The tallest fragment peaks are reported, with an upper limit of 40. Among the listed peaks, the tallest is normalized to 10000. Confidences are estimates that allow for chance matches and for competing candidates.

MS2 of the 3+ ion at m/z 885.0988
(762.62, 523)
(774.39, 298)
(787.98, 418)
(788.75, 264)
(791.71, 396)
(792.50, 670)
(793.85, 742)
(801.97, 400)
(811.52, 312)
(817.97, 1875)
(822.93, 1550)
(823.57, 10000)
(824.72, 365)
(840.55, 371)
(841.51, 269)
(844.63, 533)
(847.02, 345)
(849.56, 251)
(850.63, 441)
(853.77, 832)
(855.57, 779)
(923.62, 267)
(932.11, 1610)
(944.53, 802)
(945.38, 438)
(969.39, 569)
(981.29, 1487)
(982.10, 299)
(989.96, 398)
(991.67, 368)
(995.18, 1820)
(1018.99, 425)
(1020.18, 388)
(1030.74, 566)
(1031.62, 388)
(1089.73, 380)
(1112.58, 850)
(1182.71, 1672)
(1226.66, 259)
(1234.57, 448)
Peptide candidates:
* DAPM(ox)YVVGVNEEKFNPSEKVISNA | good, 90%
Precursor error: +0.2 ppm; Explained intensity: 43%; Cleavages seen: 6 of 23; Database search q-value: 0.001; Source protein: Glyceraldehyde-3-phosphate dehydrogenase 1 (tdh1, P78958); Species: Schizosaccharomyces pombe; Precursor neutral mass: 2652.275 Da
Marked peaks:
823.57 y22³⁺
981.29 y18²⁺
853.77 y15²⁺
944.53 y9
792.50 b7
1030.74 y19²⁺
945.38 y9 13C
774.39 b7-H2O

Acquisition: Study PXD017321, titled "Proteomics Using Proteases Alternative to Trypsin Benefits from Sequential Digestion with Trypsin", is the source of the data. Organism(s): Schizosaccharomyces pombe OY26. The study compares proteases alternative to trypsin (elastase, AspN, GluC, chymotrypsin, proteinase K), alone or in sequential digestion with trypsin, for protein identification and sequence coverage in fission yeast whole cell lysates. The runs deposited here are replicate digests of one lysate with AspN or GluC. Recorded for this sample: strain: oy26; material: whole cell lysate; extract: in-gel digest with AspN. The digestion used Asp-N. How were the spectra acquired? On LTQ Orbitrap Elite, using CID. MS2 resolution: low (0.5 m/z tolerance).